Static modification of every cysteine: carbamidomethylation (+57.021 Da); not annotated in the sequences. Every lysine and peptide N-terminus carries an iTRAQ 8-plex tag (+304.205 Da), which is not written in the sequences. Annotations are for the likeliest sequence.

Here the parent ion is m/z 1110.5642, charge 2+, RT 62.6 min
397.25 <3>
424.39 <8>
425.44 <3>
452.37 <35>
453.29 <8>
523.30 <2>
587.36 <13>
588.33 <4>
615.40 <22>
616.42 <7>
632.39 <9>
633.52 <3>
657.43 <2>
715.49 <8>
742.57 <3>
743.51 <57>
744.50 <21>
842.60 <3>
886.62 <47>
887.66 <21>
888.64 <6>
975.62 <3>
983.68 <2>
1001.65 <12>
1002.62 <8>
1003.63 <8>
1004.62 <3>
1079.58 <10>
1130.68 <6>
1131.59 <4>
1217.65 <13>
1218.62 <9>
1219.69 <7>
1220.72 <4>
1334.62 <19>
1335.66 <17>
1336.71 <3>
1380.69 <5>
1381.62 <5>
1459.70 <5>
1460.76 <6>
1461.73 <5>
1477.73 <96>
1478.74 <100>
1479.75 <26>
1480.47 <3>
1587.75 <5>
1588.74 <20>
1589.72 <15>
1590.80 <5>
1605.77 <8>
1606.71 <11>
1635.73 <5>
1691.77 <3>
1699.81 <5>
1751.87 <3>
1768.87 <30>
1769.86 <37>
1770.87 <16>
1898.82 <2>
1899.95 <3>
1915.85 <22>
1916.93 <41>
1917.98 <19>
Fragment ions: [(657.43, "y5"), (886.62, "y7"), (1001.65, "y8"), (1130.68, "y9"), (1217.65, "y10"), (1380.69, "y11"), (1477.73, "y12"), (1605.77, "y13"), (1768.87, "y14"), (452.37, "b1"), (615.40, "b2"), (743.51, "b3"), (1219.69, "b7"), (1334.62, "b8"), (1691.77, "b11"), (983.68, "y8-H2O"), (1459.70, "y12-H2O"), (1460.76, "y12-NH3"), (1587.75, "y13-H2O"), (1588.74, "y13-NH3"), (1751.87, "y14-NH3"), (1915.85, "b13-NH3"), (424.39, "a1"), (587.36, "a2"), (715.49, "a3"), (975.62, "a5"), (453.29, "b1 isotope"), (616.42, "b2 isotope"), (744.50, "b3 isotope"), (887.66, "y7 isotope"), (1002.62, "y8 isotope"), (1131.59, "y9 isotope"), (1218.62, "y10 isotope"), (1220.72, "b7 isotope"), (1335.66, "b8 isotope"), (1381.62, "y11 isotope"), (1461.73, "y12-NH3 isotope"), (1478.74, "y12 isotope"), (1589.72, "y13-NH3 isotope"), (1769.86, "y14 isotope")]
Best candidate: FYQPYSEDTQQQIIR
Confidence: 99%
PTMs: only the fixed ones
Monoisotopic mass: 2219.1166 Da
Precursor error: -1.2 ppm
Bonds covered: 10 of 14
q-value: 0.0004
Source protein: Adaptor related protein complex 3 subunit sigma 1 (Ap3s1, G3V9Y9)
Order taken from the database: T9-Q10, Q12-R15

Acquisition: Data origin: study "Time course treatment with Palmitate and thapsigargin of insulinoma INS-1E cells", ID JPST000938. Source species: Rattus rattus. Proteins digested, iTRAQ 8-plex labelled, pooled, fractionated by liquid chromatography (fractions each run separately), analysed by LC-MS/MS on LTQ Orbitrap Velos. Sample conditions: material: INS-1E insulinoma cells; strain: INS-1E. Digestion enzyme: trypsin. Spectra were acquired by CID fragmentation; the instrument was LTQ Orbitrap Velos. Fragment m/z values are accurate only to about 0.5.